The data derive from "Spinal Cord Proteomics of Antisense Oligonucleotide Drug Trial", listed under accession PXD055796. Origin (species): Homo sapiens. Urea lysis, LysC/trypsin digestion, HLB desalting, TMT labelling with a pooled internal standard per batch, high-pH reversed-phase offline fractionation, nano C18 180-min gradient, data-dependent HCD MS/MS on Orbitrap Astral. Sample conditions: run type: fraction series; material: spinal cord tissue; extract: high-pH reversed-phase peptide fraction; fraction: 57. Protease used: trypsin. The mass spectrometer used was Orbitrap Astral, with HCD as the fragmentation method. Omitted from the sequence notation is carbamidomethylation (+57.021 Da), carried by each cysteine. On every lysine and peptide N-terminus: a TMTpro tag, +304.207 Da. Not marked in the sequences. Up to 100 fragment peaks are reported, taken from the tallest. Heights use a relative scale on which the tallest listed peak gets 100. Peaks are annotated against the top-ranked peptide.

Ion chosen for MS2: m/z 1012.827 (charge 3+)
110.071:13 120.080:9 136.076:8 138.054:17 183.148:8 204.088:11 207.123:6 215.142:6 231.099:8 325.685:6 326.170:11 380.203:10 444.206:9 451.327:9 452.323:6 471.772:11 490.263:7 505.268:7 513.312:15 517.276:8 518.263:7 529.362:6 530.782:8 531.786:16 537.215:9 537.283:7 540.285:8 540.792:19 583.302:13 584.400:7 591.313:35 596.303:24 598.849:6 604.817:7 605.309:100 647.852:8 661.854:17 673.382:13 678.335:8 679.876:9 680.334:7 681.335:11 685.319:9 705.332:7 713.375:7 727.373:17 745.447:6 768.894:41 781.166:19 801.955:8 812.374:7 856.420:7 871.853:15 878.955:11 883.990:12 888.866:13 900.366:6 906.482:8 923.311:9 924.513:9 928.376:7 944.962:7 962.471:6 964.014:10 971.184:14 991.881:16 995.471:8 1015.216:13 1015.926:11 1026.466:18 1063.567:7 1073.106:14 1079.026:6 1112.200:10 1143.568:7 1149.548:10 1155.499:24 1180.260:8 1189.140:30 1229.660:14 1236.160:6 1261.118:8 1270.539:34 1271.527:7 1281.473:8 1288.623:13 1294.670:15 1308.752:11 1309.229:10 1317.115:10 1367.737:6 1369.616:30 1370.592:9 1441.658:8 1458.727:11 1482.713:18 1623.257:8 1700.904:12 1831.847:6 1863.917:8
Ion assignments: 517.28 = y5; 680.33 = y6 +Y; 1026.47 = y9 +TNM; 1155.50 = y10 +E; 1270.54 = y11 +D; 1369.62 = y12 +V; 685.32 = y12++; 1482.71 = y13 +L; 513.31 = b2 +HA; 325.69 = b3++ +H; 490.26 = b6++ +LTD; 540.79 = b7++ +T; 605.31 = b8++ +E; 661.85 = b9++ +I; 727.37 = b10++ +M; 883.99 = b13++ +TLV; 745.45 = b4-H2O; 531.79 = b7-H2O++; 596.30 = b8-H2O++; 768.89 = b11-H2O++; 110.07 = H immonium; 136.08 = Y immonium
Sequences that fit:
* HAHLTDTEIMTLVDETNMYEGVGR	99%
Formula: C123[13C]7H207N33[15N]2O44S2; Monoisotopic mass: 3035.4653 Da; Explained intensity: 37%; Bonds covered: 14 of 23; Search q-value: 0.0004; Protein match: Prefoldin subunit 1 (PFDN1, O60925); Stretches of unproven order: H1-A2, L4-D6, T16-M18, E20-R24